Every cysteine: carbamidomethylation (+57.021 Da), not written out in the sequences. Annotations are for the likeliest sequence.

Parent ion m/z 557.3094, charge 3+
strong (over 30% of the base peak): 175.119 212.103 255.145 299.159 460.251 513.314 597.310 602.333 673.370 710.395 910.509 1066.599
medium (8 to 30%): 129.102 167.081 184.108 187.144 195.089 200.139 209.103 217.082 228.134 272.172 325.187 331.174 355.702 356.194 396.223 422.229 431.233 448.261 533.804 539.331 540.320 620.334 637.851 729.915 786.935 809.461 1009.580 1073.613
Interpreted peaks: y1 (175.12), y4 (460.25), y5 (597.31), y5++ (299.16), y6 (710.40), y6++ (355.70), y7 (809.46), y8 (910.51), y9 (1009.58), y10 (1066.60), y10++ (533.80), y11++ (602.33), y12++ (637.85), y13++ (673.37), y14++ (729.92), y15++ (786.94), b2 (212.10), b3 (325.19), b4 (396.22), b7++ (331.17), b9++ (431.23), b11 (1073.61), b9-H2O++ (422.23), a2 (184.11), internal HG (195.09), internal NI-CO (200.14), internal AH (209.10), internal NI (228.13)
Peptide call: PNIAAHGVTVLHGLDR - 99%
PTMs: none
Chemical formula: C73H120N24O21
Theoretical neutral mass: 1668.9060 Da
Error: +0.2 ppm
Share of listed intensity explained: 73%
From protein: Hemoglobin beta embryonic-2 (LOC127373149, A0A1L6V011)
Location: 59-74
Measured neutral mass: 1668.906 Da
Order taken from the database: G13-D15

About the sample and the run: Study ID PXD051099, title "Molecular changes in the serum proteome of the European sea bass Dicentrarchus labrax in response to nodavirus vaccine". Species of origin: Dicentrarchus labrax. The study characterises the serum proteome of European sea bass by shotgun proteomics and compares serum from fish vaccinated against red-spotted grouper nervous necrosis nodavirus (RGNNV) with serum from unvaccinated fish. Digest: trypsin. Data were collected on Orbitrap Exploris 480.